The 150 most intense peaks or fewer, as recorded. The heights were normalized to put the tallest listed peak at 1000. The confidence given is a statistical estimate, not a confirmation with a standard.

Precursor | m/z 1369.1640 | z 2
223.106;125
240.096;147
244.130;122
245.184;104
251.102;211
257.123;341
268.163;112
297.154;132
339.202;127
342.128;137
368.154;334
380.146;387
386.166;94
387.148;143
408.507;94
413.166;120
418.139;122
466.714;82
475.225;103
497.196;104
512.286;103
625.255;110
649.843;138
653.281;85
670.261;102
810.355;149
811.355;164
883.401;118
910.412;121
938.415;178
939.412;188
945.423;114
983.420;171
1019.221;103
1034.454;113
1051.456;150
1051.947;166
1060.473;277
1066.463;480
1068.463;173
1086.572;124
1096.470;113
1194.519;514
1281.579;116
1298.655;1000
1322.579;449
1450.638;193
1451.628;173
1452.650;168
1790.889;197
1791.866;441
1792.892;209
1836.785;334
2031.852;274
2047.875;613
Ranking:
#1 AAC[Carbamidomethyl]EQLHQQQQQQQEETAAATLLL - 90%
Mods: carbamidomethylation on C3
Elemental formula: C113H185N35O42S
Calculated mass: 2736.3137 Da
Peaks accounted for:
- y(2)+, 245.184
- internal QQE-H2O, 368.154
- internal QQE, 386.166
- internal QEE, 387.148
- internal C[Carbamidomethyl]EQ, 418.139
- b(7)+, 810.355
- a(8)+, 910.412
- b(8)+, 938.415
- b(8)+ M+1, 939.412
- b(9)+, 1066.463
- b(10)+, 1194.519
- b(11)+, 1322.579
- b(12)+, 1450.638
- b(17)-H2O+, 2047.875

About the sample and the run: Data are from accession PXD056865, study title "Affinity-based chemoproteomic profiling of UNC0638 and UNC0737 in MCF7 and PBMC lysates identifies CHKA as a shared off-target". The biological source of the sample is Homo sapiens. Conditions of this sample: strain: peripheral blood mononuclear cells; material: whole cell lysate; extract: affinity pull-down on immobilised UNC0965 (biotinylated UNC0638). Digestion of the proteins employed trypsin. Measurements were performed with Q Exactive as the instrument. The peak lists were processed by MaxQuant, which moves fragments of known charge to their 1+ m/z.